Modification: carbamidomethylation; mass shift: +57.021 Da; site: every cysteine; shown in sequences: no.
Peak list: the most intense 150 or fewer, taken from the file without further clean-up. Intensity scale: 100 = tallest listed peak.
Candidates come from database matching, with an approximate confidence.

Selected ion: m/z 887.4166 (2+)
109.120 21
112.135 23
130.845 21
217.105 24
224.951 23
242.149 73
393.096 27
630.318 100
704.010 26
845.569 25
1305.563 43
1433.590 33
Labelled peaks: y6 = 630.318; b2 = 242.149; y12 = 1305.563; y13 = 1433.590
Putative peptide: IQVQNDSETEPGATER
Estimated confidence: probable, 90%
Formula: C71H116N22O31 | Backbone bonds with an ion: 4 of 15 | Measured neutral mass: 1772.819 Da | Order taken from the database: I1-Q2, N5-E10, P11-R16

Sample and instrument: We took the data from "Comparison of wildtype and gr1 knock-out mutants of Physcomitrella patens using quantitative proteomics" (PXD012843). Sample origin: Physcomitrium patens. The study asks how loss of the plastid/mitochondrial glutathione reductase GR1 affects the moss proteome and redox balance. Wild-type background (redox sensor line) and gr1 knockout protonema were metabolically labelled with 15N and mixed, under low light or after 1 h of high light, with one label swap per light condition. Recorded for this sample: material: protonema; treatment: low light; mixed genotypes: wild type background (plastid roGFP2 sensor line) and gr1 knockout. The protease used was trypsin. Instrument: Q Exactive, HCD.